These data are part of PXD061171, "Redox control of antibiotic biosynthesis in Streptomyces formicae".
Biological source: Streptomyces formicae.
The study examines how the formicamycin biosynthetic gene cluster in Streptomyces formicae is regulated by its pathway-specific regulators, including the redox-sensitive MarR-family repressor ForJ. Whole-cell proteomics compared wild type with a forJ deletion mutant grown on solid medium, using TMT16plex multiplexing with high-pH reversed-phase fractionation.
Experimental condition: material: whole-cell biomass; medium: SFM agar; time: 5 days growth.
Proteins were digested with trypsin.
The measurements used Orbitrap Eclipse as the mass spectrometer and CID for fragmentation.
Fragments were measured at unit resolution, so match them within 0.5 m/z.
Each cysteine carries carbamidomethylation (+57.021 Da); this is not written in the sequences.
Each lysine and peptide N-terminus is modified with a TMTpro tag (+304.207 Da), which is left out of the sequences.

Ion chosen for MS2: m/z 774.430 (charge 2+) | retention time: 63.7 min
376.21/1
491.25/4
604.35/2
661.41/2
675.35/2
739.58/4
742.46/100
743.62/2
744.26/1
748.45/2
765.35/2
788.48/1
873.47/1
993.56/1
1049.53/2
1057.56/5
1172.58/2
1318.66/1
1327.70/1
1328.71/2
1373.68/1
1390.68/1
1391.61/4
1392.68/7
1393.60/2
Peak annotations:
y10: 1057.56
b1: 376.21
b2: 491.25
b3: 604.35
b4: 675.35
b5: 788.48
b7: 1049.53
b11: 1373.68
Plausible peptides:
#1 ADLALM(ox)NPGGIR: 90%
PTMs: oxidation on M6
Chemical formula: C60[13C]7H115N17[15N]2O20S
Matched intensity: 12%
Bonds covered: 7 of 11
Measured neutral mass: 1546.845 Da
Residues the ladder does not order: M6-N7, P8-I11